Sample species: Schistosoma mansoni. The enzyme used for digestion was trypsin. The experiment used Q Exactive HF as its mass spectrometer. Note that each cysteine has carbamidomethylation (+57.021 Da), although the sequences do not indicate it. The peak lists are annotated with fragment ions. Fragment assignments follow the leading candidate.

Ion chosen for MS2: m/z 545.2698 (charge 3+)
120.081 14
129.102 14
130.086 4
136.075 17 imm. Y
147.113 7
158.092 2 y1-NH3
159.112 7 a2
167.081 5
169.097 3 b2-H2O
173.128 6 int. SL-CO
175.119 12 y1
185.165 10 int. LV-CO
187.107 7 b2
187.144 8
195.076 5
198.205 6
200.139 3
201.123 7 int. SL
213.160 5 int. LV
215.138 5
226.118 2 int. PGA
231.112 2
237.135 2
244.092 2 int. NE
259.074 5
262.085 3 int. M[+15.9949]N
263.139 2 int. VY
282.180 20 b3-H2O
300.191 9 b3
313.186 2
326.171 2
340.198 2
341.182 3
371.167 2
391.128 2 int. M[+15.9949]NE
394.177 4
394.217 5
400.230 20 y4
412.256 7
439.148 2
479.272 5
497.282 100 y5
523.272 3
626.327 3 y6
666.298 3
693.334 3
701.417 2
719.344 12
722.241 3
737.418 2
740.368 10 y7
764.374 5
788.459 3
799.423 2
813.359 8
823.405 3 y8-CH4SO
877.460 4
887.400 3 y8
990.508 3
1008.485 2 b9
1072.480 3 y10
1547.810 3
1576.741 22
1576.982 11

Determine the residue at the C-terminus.
Arginine (R).

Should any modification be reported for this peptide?
Modified: yes (oxidation on M8).

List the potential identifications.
{"VSLVYGQM[+15.9949]NEPPGAR": 0.99}

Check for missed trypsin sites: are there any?
There are none.

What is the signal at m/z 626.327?
The peak at m/z 626.327 belongs to y6, i.e. the last 6 residues (EPPGAR), charge 1+.

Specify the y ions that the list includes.
y1, y4, y5, y6, y7, y8 and y10.